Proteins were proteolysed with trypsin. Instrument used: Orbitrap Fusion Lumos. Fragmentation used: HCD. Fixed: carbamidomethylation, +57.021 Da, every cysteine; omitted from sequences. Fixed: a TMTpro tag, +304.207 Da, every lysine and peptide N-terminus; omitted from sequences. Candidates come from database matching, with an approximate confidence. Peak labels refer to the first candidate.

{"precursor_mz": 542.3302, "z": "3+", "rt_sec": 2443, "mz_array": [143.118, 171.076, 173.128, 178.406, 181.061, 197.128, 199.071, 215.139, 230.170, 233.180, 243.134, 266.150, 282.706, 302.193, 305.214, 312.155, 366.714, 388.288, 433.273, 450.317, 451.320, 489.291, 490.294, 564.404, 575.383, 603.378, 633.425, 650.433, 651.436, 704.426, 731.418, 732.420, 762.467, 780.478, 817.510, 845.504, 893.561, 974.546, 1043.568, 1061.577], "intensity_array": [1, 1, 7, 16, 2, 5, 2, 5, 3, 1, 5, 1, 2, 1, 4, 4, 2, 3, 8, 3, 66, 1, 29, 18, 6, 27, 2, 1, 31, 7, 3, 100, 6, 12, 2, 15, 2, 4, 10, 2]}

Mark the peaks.
451.320 = y1; 564.404 = y2; 282.706 = y2^2+; 651.436 = y3; 780.478 = y4; 893.561 = y5; 433.273 = b1; 490.294 = b2; 603.378 = b3; 732.420 = b4; 845.504 = b5; 974.546 = b6; 1061.577 = b7; 633.425 = y3-18; 762.467 = y4-18; 1043.568 = b7-18; 575.383 = a3; 704.426 = a4; 817.510 = a5; 215.139 = int. LE-28; 243.134 = int. LE; 305.214 = cleaved tag

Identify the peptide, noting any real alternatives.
{"QGLEIESLK": 0.99}

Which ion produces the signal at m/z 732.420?
The peak at m/z 732.420 belongs to b4, i.e. the first 4 residues (QGLE), charge 1+.

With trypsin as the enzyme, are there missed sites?
No.

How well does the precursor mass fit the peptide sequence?
The computed m/z is 542.3304; the error is therefore -0.3 ppm.

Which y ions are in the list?
y1, y2, y3, y4 and y5.